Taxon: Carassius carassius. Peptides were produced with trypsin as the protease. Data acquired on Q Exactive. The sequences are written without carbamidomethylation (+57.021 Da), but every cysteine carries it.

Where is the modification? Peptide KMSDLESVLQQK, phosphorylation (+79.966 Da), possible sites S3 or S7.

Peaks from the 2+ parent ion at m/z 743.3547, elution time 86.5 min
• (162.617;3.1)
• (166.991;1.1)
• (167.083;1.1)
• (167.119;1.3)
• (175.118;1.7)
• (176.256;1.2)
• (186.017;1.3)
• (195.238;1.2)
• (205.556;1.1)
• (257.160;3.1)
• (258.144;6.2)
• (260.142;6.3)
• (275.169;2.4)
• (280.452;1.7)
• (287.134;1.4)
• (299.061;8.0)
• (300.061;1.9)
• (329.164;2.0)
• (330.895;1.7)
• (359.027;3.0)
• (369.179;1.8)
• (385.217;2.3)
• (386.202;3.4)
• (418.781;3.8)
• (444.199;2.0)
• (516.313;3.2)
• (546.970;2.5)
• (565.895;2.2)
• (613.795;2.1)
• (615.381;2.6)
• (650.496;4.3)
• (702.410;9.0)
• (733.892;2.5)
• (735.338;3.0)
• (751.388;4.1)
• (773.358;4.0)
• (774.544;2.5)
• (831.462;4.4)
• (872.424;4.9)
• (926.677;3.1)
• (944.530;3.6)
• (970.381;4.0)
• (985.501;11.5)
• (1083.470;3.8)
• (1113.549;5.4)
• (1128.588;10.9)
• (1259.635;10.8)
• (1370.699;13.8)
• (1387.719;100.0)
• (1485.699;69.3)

ion(s): y6 at 702.410, y7 at 831.462 and y8 at 944.530 | fits: S3 | does not fit: S7. The modification lies on S3, hence KMS(+79.97)DLESVLQQK.

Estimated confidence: very strong
Ion assignments: 1485.699 is p | 985.501 is b9-H3PO4 | 1128.588 is y10-H3PO4 | 1259.635 is y11-H3PO4 | 702.410 is y6 | 260.142 is b2 | 258.144 is y2-NH3 | 1113.549 is b10-H3PO4 | 872.424 is b8-H3PO4 | 831.462 is y7 | 970.381 is b8 | 773.358 is b7-H3PO4 | 1083.470 is b9 | 944.530 is y8 | 386.202 is y3-NH3 | 516.313 is y4 | 257.160 is y2-H2O | 615.381 is y5 | 275.169 is y2 | 385.217 is y3-H2O | 613.795 is y10²⁺ | 329.164 is b3-H3PO4 | 444.199 is b4-H3PO4